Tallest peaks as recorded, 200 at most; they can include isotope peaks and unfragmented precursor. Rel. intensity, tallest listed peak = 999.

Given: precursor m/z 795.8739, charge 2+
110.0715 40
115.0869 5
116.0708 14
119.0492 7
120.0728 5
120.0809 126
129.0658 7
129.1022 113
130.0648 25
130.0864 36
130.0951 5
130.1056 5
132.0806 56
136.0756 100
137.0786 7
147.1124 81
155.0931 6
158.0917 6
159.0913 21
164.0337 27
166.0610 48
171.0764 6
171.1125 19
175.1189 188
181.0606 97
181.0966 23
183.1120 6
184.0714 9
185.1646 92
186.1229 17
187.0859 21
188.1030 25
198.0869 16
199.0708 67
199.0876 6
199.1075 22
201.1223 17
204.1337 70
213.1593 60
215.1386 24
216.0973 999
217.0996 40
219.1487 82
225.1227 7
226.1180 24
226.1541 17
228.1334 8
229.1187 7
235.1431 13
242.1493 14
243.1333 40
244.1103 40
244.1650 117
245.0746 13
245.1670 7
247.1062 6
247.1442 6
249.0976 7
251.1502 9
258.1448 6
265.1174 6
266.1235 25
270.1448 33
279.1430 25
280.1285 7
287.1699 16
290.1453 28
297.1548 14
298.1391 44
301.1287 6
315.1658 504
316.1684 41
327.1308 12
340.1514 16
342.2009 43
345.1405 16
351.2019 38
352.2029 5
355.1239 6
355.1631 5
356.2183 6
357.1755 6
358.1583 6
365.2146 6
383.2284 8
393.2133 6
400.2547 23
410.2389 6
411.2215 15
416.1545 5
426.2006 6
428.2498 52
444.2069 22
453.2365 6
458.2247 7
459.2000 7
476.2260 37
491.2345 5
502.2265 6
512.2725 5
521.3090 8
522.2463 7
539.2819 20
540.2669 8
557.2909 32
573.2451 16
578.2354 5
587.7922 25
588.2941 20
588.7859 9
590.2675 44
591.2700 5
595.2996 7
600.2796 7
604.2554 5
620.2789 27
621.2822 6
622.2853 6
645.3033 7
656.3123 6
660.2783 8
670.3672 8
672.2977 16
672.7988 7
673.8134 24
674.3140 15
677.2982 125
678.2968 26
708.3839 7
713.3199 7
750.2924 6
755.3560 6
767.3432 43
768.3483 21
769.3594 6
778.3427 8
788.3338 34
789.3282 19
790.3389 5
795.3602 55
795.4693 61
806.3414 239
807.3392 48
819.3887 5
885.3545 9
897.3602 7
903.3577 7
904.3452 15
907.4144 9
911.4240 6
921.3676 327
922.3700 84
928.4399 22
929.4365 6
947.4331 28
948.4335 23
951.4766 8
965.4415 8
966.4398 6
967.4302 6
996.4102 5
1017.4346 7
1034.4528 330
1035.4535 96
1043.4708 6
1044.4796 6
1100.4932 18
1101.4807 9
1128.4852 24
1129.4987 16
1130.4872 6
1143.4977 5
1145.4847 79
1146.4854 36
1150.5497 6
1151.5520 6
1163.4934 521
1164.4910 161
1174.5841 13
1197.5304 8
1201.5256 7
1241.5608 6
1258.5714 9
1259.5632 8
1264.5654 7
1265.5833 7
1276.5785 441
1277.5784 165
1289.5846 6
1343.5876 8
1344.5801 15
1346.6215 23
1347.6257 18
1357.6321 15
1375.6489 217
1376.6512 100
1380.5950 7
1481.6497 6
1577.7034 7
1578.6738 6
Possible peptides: {"SQVIELDESNWDR": "high, 99%"}
Modifications: none; Elemental formula: C67H103N19O26; Monoisotopic mass: 1589.7322 Da; Precursor error: +0.7 ppm; Intensity explained: 70%; Cleavages seen: 11 of 12
What each peak is:
b2 216.0973
y9 1163.4934
b3 315.1658
y10 1276.5785
y8 1034.4528
y7 921.3676
y6 806.3414
y11 1375.6489
y1 175.1189
y10 13C 1277.5784
y9 13C 1164.4910
y5 677.2982
y11 13C 1376.6512
y8 13C 1035.4535
internal VI-CO 185.1646
y7 13C 922.3700
y9-H2O 1145.4847
b2-NH3 199.0708
internal VI 213.1593
b4 428.2498
y6 13C 807.3392
b3-NH3 298.1391
y4 590.2675
internal VIE 342.2009
b3 13C 316.1684
internal IE 243.1333
b2 13C 217.0996
y3 476.2260
y9-H2O 13C 1146.4854
y6-H2O 788.3338
b5 557.2909
y2 290.1453
y5 13C 678.2968
a2 188.1030
internal IE-CO 215.1386
a4 400.2547
W immonium 159.0913
b5-H2O 539.2819
internal LD-CO 201.1223
b2-H2O 198.0869
a3 287.1699
internal ELD-H2O 340.1514
y4-NH3 573.2451
b4-NH3 411.2215
y7-NH3 904.3452
y11-H2O 1357.6321
b3-H2O 297.1548
internal DE 245.0746
y10-H2O 1258.5714
y5-NH3 660.2783
b5-NH3 540.2669
internal QV 228.1334
y7-H2O 903.3577
y3-NH3 459.2000
y8-NH3 1017.4346
internal LD 229.1187
internal IE-H2O 225.1227
internal IEL 356.2183
y1-NH3 158.0917
internal ELD 358.1583
b4-H2O 410.2389
internal NW 301.1287
internal NWD 416.1545
y4 13C 591.2700

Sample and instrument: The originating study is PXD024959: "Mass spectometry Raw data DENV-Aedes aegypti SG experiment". Organisms in this study: Aedes aegypti and Dengue virus. Protease for the digest: trypsin.